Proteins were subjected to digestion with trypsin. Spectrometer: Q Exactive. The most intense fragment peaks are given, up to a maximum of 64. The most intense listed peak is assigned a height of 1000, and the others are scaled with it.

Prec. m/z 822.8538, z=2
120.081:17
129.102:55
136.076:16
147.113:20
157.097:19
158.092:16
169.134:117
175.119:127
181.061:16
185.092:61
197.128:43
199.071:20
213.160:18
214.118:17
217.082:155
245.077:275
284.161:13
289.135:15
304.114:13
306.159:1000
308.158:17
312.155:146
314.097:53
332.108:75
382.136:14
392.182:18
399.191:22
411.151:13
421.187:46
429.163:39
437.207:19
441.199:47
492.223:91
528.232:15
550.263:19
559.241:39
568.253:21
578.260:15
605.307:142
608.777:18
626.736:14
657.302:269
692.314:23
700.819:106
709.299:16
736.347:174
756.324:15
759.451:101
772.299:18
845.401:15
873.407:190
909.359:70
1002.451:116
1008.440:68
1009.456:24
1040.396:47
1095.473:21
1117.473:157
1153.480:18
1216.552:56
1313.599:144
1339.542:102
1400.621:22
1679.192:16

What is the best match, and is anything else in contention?
DESPVDEHMLADMR (prob. 0.99)

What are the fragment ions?
157.10 = internal-SP-28, 158.09 = y1-17, 169.13 = internal-PV-28, 175.12 = y1, 185.09 = internal-SP, 197.13 = internal-PV, 217.08 = a2, 245.08 = b2, 284.16 = internal-SPV, 289.14 = y2-17, 304.11 = a3, 306.16 = y2, 312.16 = internal-PVD, 314.10 = b3-18, 332.11 = b3, 382.14 = internal-DEH, 411.15 = b4-18, 421.19 = y3, 429.16 = b4, 437.21 = y7^2, 441.20 = internal-PVDE, 492.22 = y4, 528.23 = b5, 559.24 = y9^2, 578.26 = internal-PVDEH, 605.31 = y5, 608.78 = y10^2, 657.30 = y11^2, 700.82 = y12^2, 709.30 = internal-PVDEHM, 736.35 = y6, 772.30 = b7, 873.41 = y7, 909.36 = b8, 1002.45 = y8, 1040.40 = b9, 1117.47 = y9, 1153.48 = b10, 1216.55 = y10, 1313.60 = y11, 1339.54 = b12, 1400.62 = y12

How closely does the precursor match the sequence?
Referenced to the computed m/z of 822.8533, the error is +0.7 ppm.